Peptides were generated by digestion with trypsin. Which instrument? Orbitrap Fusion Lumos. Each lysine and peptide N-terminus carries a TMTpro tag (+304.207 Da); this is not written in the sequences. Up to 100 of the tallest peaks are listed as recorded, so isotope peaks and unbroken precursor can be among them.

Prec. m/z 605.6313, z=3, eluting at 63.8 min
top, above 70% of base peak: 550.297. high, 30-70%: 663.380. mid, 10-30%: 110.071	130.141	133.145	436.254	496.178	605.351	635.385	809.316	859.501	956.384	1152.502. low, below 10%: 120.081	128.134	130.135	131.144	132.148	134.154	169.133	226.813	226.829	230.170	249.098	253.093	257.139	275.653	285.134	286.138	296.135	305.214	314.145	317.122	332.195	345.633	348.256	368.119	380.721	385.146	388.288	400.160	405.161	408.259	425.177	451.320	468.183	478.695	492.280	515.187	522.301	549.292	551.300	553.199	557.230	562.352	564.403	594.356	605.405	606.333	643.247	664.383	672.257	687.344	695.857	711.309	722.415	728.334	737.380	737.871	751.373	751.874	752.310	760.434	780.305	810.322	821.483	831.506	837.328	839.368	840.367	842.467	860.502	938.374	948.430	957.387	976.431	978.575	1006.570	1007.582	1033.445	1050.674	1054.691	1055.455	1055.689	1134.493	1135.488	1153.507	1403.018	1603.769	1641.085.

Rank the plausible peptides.
MNIPVFHDDQHGT
ID confidence: 99%

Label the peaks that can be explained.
[(550.297, "b2"), (663.380, "b3"), (110.071, "immonium H"), (436.254, "b1"), (133.145, "reporter ion"), (635.385, "a3"), (130.141, "reporter ion"), (859.501, "b5"), (809.316, "y7"), (956.384, "y8"), (496.178, "int HDDQ"), (1152.502, "y10"), (672.257, "y6"), (131.144, "reporter ion"), (314.145, "y3"), (687.344, "b9(2+)"), (551.300, "b2 13C"), (751.373, "b10(2+)"), (522.301, "a2"), (711.309, "int PVFHDD"), (134.154, "reporter ion"), (130.135, "reporter ion"), (120.081, "immonium F"), (1006.570, "b6"), (664.383, "b3 13C"), (132.148, "reporter ion"), (128.134, "reporter ion"), (405.161, "y7(2+)"), (515.187, "int FHDD"), (285.134, "int FH"), (368.119, "int HDD"), (831.506, "a5"), (305.214, "tag ion"), (425.177, "y4-NH3"), (557.230, "y5"), (810.322, "y7 13C"), (253.093, "int HD"), (408.259, "a1"), (1055.455, "y9"), (400.160, "int FHD"), (751.874, "b10(2+) 13C"), (478.695, "y8(2+)"), (1153.507, "y10 13C"), (257.139, "int FH-CO"), (296.135, "y3-H2O"), (860.502, "b5 13C"), (760.434, "b4"), (957.387, "y8 13C"), (938.374, "y8-H2O"), (978.575, "a6"), (1134.493, "y10-H2O"), (842.467, "b5-NH3"), (286.138, "int FH 13C"), (1135.488, "y10-H2O 13C"), (1007.582, "b6 13C")]

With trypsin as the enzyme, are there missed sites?
None were missed.

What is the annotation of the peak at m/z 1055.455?
m/z 1055.455 is due to y9, that is, the last 9 residues (VFHDDQHGT), charge 1+.

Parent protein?
NADP-dependent malic enzyme (B9G79_09885, A0A1Z3N8R4), residues 163 to 175.